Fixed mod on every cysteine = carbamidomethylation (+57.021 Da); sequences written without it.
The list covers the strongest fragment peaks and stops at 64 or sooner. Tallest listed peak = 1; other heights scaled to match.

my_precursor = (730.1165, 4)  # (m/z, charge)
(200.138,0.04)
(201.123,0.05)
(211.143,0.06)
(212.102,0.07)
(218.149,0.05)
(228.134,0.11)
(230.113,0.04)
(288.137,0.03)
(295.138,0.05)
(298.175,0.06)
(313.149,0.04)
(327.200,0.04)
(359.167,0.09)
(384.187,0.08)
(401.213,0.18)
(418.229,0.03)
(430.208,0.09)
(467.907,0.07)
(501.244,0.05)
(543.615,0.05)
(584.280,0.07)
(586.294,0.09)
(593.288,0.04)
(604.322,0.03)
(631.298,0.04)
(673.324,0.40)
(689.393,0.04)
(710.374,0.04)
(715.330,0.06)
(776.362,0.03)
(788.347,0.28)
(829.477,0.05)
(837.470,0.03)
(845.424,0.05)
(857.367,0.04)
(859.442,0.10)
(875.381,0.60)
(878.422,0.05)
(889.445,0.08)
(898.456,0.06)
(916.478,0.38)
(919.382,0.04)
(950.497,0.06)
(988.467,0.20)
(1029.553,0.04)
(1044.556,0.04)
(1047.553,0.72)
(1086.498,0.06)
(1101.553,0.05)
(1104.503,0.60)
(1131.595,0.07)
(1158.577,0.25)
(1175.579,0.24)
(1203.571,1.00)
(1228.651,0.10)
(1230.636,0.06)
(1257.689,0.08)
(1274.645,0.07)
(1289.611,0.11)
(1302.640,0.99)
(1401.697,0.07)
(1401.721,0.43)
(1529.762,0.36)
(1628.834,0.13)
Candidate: HVDAHATLSDGVVVQVMGLLSN[+0.9840]SGQPER (99%)
Calculated monoisotopic mass: 2916.4400 Da
Mass error: -1.1 ppm
Matched intensity: 66%
Backbone bonds with an ion: 17 of 27
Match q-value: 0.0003
From protein: G3BP stress granule assembly factor 2 (G3bp2, A0ABK0L449)
Taxon: Rattus norvegicus
Precursor neutral mass: 2916.437 Da
Residues the ladder does not order: H1-A4, H5-A6, T7-L8, S9-G11, G24-Q25, P26-R28
Peak assignments:
| m/z | ion |
|---|---|
| 200.138 | internal VQ-CO |
| 201.123 | internal LS |
| 212.102 | b4^2 |
| 228.134 | internal VQ |
| 288.137 | internal VMG |
| 327.200 | internal VVQ |
| 384.187 | y3-NH3 |
| 401.213 | y3 |
| 467.907 | b14^3 |
| 543.615 | b16^3 |
| 586.294 | y5 |
| 593.288 | b12-H2O^2 |
| 631.298 | b6 |
| 673.324 | y6 |
| 788.347 | y7 |
| 845.424 | b8 |
| 857.367 | y8-H2O |
| 875.381 | y8 |
| 988.467 | y9 |
| 1086.498 | b11-H2O |
| 1101.553 | y10 |
| 1104.503 | b11 |
| 1158.577 | y11 |
| 1175.579 | a12 |
| 1203.571 | b12 |
| 1274.645 | y25-H2O^2 |
| 1289.611 | y12 |
| 1302.640 | b13 |
| 1529.762 | b15 |
| 1628.834 | b16 |

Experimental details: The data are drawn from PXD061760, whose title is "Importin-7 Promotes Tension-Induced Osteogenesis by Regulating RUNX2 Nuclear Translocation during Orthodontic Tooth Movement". Organism of origin: Rattus norvegicus. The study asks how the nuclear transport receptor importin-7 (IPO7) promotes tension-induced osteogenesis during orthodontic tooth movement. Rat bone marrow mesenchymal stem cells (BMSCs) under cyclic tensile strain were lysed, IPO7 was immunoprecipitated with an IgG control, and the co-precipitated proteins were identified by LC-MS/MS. Sample details: material: bone marrow mesenchymal stem cells (lysate); pull-down: anti-IPO7 antibody; extract: immunoprecipitate. Proteolysis was carried out with trypsin. Run on Q Exactive. Fragment m/z values are singly charged equivalents where a charge could be assigned, and as recorded otherwise.